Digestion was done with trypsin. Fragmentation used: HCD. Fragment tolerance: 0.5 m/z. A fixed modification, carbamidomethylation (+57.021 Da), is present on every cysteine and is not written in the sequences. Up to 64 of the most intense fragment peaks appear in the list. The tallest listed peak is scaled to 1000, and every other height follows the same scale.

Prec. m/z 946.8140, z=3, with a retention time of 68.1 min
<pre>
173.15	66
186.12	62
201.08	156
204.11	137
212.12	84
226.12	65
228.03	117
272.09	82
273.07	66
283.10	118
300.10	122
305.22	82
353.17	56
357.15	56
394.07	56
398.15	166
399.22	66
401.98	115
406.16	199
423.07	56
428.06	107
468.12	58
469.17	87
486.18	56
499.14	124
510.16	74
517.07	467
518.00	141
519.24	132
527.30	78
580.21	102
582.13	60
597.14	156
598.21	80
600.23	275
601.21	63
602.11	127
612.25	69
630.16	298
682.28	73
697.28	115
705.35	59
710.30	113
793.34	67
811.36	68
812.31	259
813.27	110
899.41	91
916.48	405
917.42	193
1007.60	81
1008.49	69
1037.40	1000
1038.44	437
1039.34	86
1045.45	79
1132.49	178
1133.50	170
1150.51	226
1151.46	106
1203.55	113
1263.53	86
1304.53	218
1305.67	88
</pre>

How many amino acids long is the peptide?
27 residues.

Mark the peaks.
y2+ (204.11), y3+ (305.22), y4+ (406.16), y5+ (519.24), y6+ (705.35), y6++ (353.17), y8+ (916.48), y9+ (1045.45), y10+ (1132.49), y11+ (1203.55), y12+ (1304.53), y19++ (1007.60), b2+ (201.08), b3+ (300.10), b4+ (428.06), b5+ (527.30), b7+ (697.28), y2-H2O+ (186.12), y8-NH3+ (899.41), b5-NH3+ (510.16), a2+ (173.15), a3+ (272.09), y8+ isotope (917.42), y12+ isotope (1305.67)

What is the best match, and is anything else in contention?
AEVQVGLQPGQGEQLTASEPNWLTTGK
Confidence: 99%